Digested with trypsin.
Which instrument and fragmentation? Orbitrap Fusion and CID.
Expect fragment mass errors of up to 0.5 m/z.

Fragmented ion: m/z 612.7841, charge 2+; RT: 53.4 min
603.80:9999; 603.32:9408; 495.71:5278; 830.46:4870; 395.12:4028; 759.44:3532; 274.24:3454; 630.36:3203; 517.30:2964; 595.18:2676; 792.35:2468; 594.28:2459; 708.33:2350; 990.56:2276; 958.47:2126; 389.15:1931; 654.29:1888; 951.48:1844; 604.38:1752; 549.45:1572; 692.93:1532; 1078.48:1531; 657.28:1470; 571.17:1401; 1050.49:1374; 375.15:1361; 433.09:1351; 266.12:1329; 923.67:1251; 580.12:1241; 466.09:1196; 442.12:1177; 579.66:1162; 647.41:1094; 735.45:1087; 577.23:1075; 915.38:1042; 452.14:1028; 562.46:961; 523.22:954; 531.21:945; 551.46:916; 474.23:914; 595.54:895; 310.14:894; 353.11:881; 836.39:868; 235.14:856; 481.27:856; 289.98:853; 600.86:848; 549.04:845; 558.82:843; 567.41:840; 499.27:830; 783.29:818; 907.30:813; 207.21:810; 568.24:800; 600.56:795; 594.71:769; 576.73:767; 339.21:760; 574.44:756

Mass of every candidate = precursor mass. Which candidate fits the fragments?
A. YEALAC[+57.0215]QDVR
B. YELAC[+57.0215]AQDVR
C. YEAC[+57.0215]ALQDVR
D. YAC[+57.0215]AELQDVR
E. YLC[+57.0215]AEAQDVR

Select D (YAC[+57.0215]AELQDVR). Matched b and y ions: 10 for A, 9 for B, 10 for C, 17 for D and 10 for E.

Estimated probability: 0.99
Fragment matches:
p-H2O^2	603.80
y8^2	495.71
y7	830.46
b3	395.12
y6	759.44
y2	274.24
y5	630.36
y4	517.30
b5	595.18
b6	708.33
y8	990.56
y3	389.15
b8	951.48
b9	1050.49
b4	466.09
b5-H2O	577.23
b7	836.39
b2	235.14
y4-H2O	499.27
a2	207.21